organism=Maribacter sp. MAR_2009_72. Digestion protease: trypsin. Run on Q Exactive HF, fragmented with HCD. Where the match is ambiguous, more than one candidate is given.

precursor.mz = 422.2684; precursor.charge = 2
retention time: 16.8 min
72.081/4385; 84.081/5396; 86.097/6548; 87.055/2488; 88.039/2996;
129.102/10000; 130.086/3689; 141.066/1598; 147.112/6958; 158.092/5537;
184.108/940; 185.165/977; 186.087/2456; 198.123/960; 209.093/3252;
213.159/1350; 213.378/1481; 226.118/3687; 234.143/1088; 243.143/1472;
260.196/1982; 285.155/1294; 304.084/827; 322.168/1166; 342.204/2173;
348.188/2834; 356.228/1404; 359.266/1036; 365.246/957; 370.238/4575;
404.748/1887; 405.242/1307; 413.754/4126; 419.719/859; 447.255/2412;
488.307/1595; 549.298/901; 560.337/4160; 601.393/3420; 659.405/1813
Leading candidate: NKIEVIK [99%]
Molecular formula: C38H70N10O11
Theoretical neutral mass: 842.5226 Da
Intensity explained: 59%
Bond coverage: 6 of 6
Precursor neutral mass: 842.522 Da
Identified fragments: [(72.08, "imm(V)"), (84.08, "imm(K-NH3)"), (86.10, "imm(L/I)"), (87.06, "a1"), (129.10, "y1-H2O"), (130.09, "y1-NH3"), (147.11, "y1"), (185.17, "int. VI-CO"), (213.16, "int. VI"), (226.12, "b2-NH3"), (243.14, "b2"), (260.20, "y2"), (342.20, "int. IEV"), (356.23, "b3"), (359.27, "y3"), (365.25, "y6++"), (413.75, "precursor-NH3++"), (488.31, "y4"), (601.39, "y5")]
Probable co-eluting peptide: NAVLVNSK [z=2] - b2 186.09, y2 234.14, b3 285.16, y3 348.19, y4 447.26, y5 560.34, y6 659.41